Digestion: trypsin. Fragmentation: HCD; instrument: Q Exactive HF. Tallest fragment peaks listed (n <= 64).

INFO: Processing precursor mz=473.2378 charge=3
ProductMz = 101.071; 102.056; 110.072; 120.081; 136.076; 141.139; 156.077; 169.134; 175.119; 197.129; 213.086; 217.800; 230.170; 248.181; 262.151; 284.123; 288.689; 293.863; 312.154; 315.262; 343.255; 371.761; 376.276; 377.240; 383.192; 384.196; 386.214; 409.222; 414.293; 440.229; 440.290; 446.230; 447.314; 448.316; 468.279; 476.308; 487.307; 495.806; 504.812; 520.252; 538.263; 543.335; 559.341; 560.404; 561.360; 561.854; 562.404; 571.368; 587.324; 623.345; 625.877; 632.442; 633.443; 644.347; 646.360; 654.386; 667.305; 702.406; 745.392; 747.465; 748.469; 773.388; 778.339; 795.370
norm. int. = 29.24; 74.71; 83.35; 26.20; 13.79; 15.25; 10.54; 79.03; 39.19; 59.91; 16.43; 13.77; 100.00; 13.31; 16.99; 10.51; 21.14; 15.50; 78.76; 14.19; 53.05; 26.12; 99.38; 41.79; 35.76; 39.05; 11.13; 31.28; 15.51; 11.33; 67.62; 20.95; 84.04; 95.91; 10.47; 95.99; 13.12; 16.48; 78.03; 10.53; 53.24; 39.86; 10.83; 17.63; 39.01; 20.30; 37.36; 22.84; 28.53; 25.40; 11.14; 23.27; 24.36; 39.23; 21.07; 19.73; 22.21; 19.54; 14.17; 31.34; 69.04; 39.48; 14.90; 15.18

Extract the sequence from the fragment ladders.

A neutral mass of 1416.692 Da follows from the precursor at m/z 473.2378 with charge 3+.

The y ions, taken from the C-terminus, build up from water plus a proton (19.018):
y1 175.119: +156.101 = R
y2 262.151: +87.032 = S
y3 409.222: +147.071 = F
y4 538.263: +129.041 = E
y5 667.305: +129.042 = E
y6 795.370: +128.065 = Q
Interval from the last y ion to the full peptide (MH+): 622.33 = an unread stretch

Reading the b ions from the N-terminus, with a proton (1.007) as the start:
b1 377.240: +376.233 = F with the terminal +229.16
b2 476.308: +99.068 = V
b3 623.345: +147.037 = M(+15.99)

The peptide [+229.1629]-FVM[+15.9949]QEEFSR is the match, with a theoretical mass of 1416.691 Da.

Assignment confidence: 0.99
What each peak is: y1 +R 175.12; y2 +S 262.15; y3 +F 409.22; y4 +E 538.26; y5 +E 667.31; y6 +Q 795.37; b1 +[+229.1629]-F 377.24; b2 +V 476.31; b3 +M[+15.9949] 623.35; y4-H2O 520.25; y6-NH3 778.34; a2 448.32; immonium Q 101.07; immonium E 102.06; immonium F 120.08; tag ion 230.17